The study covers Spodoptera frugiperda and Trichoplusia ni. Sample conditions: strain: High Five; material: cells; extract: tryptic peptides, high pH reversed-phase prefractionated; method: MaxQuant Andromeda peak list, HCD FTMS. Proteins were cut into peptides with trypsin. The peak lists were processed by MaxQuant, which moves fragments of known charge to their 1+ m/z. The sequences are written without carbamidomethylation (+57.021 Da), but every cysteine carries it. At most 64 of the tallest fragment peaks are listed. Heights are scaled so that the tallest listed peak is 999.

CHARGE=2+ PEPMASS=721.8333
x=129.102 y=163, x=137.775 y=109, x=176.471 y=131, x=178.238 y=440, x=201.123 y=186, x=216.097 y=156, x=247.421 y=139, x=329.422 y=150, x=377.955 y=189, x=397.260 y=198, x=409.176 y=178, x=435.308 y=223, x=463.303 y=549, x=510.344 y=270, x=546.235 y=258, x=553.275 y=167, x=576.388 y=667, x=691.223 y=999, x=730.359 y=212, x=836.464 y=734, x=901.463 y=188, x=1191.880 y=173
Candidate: (pyro)-QSSQEGLLAHM(ox)DK
Chance of being right: 90%
Modifications: cyclisation to pyroglutamate on the N-terminus and oxidation on M11 | Calculated mass: 1441.6507 Da | Precursor error: +0.9 ppm | Explained intensity: 26% | Stretches of unproven order: Q1-L7, L8-A9, M11-K13
Explained peaks: 129.102 = y1-H2O, 409.176 = y3, 546.235 = y4, 553.275 = y5-CH4SO, 730.359 = y6, 836.464 = y8-CH4SO